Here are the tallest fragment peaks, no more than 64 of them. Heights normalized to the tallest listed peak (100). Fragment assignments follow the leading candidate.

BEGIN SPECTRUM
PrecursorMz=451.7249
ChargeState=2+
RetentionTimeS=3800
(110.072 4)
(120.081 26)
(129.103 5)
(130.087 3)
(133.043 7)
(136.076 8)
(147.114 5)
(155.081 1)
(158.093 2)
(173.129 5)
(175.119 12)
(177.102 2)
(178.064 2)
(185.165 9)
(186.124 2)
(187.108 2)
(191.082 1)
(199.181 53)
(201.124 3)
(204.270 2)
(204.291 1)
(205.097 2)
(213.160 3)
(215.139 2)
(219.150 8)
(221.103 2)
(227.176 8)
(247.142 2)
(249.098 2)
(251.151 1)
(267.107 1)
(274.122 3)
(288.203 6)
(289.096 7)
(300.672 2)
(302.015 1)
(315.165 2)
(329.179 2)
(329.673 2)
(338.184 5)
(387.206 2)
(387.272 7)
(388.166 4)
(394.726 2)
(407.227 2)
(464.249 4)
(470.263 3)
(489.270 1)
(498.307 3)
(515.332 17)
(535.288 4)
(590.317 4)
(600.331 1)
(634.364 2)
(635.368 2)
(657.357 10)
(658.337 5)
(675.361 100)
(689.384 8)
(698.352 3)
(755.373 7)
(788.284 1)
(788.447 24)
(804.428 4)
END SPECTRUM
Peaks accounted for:
147.114 y1+ +K
407.227 y3+ +PY
464.249 y4+ +G
535.288 y5+ +A
698.352 y6+ +Y
755.373 y7+ +G
205.097 b2+ +FG
129.103 y1-H2O+
130.087 y1-NH3+
177.102 a2+
120.081 immonium F
136.076 immonium Y
Best candidate: FGYAGPYK
Conf.: 90%
PTMs: none | Explained intensity: 16% | Backbone bonds with an ion: 6 of 7 | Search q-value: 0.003 | From protein: Long-chain fatty acid transport protein 6 (SLC27A6, Q9Y2P4) | Taxon: Homo sapiens | Observed mass: 901.435 Da | Order not fixed by the main ion series: P6-Y7

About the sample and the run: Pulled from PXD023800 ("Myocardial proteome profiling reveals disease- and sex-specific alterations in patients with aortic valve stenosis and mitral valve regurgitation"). Biological source: Homo sapiens. Experimental condition: run type: pooled QC; method: Q Exactive HF-X, label-free data-dependent acquisition, unfractionated. Protein digestion was performed with trypsin. Ion dissociation was performed by HCD.